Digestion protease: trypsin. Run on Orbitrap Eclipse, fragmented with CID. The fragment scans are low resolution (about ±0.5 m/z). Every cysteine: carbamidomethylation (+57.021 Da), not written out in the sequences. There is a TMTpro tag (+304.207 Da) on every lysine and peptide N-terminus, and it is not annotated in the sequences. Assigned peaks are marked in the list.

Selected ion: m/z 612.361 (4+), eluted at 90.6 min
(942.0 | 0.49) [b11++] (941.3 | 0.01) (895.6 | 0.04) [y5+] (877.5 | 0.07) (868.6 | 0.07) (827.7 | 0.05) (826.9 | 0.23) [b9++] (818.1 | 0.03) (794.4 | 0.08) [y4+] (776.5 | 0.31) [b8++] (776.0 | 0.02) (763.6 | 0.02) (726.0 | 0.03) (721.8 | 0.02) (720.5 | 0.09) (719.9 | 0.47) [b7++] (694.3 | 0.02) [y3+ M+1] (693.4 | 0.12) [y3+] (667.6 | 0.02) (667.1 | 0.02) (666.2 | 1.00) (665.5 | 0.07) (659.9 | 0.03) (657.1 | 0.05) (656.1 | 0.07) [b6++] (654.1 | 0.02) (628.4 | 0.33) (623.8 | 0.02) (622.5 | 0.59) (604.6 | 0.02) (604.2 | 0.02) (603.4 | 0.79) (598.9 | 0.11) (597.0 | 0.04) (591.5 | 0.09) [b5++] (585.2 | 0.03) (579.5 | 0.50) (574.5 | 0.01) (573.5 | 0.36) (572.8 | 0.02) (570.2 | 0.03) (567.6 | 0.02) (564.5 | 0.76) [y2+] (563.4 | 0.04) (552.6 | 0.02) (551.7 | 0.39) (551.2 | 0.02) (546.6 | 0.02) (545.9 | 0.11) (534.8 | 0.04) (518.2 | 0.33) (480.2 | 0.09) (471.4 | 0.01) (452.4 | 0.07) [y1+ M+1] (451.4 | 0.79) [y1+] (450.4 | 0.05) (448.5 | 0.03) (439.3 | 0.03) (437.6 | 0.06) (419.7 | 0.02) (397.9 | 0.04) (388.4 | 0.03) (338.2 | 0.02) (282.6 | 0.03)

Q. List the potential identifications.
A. TKDDLEQLTTEIK
Estimated probability: 0.99

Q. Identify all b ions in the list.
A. b5, b6, b7, b8, b9 and b11.

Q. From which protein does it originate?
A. Syntaxin-3 (Stx3, Q64704), residues 73 to 85.

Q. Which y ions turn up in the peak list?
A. y1, y2, y3, y4 and y5.